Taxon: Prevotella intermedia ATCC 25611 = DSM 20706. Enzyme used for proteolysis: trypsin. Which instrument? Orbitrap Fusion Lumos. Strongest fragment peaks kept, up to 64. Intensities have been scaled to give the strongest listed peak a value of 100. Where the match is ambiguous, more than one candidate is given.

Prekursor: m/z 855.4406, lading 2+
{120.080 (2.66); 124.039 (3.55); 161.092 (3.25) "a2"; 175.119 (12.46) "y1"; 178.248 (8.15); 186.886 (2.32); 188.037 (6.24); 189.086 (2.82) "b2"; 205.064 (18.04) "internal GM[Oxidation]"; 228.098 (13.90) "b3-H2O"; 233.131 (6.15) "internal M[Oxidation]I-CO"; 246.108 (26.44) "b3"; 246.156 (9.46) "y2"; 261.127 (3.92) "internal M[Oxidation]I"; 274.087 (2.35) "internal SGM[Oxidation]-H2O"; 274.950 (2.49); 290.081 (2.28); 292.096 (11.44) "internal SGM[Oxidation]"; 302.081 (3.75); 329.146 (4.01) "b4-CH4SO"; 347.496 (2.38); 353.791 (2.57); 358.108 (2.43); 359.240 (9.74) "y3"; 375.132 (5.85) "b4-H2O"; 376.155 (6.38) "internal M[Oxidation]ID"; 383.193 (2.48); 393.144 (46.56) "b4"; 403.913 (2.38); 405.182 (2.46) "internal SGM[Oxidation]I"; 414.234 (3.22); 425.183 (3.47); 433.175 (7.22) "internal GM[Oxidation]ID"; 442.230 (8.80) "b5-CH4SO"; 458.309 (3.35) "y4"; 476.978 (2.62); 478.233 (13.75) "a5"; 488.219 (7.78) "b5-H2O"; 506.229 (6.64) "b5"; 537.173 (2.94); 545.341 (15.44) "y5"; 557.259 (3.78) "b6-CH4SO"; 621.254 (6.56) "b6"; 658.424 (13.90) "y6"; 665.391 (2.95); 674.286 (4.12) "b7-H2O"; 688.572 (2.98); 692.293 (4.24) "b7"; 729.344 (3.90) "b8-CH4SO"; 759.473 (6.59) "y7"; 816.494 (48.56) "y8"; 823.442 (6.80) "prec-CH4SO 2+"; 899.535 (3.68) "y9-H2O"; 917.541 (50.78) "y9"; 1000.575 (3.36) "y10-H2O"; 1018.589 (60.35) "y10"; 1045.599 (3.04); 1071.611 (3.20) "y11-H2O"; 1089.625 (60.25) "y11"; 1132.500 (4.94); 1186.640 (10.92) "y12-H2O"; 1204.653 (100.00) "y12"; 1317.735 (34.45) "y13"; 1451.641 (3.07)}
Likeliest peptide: TSGM[Oxidation]IDATTGTISVIAR
Assignment confidence: 0.99
PTMs: oxidation on M4 | Error: +0.1 ppm | Share of listed intensity explained: 90%